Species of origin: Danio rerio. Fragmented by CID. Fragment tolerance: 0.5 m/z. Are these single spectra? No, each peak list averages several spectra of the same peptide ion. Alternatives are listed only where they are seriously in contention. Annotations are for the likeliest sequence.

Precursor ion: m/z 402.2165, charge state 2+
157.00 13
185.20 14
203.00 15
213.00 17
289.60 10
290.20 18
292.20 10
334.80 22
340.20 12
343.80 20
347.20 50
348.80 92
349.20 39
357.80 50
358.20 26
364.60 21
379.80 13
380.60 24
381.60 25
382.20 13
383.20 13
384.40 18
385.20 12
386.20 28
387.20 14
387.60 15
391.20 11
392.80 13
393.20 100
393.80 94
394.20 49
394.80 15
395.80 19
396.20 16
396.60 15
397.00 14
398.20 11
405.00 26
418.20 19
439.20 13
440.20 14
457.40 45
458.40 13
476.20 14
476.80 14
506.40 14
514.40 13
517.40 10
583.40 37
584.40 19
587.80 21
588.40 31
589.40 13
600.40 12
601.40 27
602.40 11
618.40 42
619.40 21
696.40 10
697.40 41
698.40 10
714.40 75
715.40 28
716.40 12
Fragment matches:
y3	290.20
y4	347.20
y5	418.20
y7	619.40
b2	185.20
b4	386.20
b5	457.40
b6	514.40
b7	601.40
b8	714.40
b8-H2O	696.40
b8-NH3	697.40
p-H2O++	393.20
b5 iso1	458.40
b7 iso1	602.40
b8-NH3 iso1	698.40
b8 iso1	715.40
Best hit: IASNAGSIA (prob. 99%)
Calculated mass: 802.4185 Da | Intensity explained: 33% | Bond coverage: 6 of 8 | Protein: Large ribosomal subunit protein uL14 (rpl23, Q6PC14) | Taxon: Danio rerio | Residues whose order the peaks leave open: I1-A2, S3-N4